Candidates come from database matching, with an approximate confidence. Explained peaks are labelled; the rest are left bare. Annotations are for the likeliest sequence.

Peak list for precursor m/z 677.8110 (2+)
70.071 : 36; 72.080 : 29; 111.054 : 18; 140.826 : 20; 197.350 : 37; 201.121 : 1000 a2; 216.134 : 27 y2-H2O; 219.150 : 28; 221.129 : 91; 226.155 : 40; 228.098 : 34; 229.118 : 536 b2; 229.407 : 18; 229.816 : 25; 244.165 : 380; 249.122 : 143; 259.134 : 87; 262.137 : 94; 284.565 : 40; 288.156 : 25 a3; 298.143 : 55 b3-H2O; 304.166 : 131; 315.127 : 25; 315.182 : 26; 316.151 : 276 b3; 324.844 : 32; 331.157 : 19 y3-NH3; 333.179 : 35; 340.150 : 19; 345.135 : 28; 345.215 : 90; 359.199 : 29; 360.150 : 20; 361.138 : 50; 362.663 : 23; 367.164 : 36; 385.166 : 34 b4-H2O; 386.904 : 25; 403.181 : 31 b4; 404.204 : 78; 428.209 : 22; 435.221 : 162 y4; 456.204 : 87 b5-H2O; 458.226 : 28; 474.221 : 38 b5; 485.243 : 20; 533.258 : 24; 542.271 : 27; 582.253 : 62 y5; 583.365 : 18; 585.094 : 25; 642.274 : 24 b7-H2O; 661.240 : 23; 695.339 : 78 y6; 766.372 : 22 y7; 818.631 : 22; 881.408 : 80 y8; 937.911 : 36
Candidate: DLSSADAIM[Oxidation]SNSK
ID confidence: 99%
Lower-ranked matches: none found
Elemental formula: C53H91N15O24S
Protein match: Globin A1 (GLNA1, M3WVZ4)
Location: 48-60
Taxon: Felis catus

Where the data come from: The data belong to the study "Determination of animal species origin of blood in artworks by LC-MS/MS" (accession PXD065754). The study identifies species-specific tryptic peptides of blood proteins from seven animal species (cat, cow, dog, goose, hen, human, pig) to determine the animal origin of blood used in artworks. Reference blood samples, model blood coatings and samples from lacquer artworks were digested and analysed by LC-MS/MS. Reference samples were each measured three times. Conditions of this sample: extract: tryptic peptide digest. Cleaved with trypsin. Note that the instrument was timsTOF HT.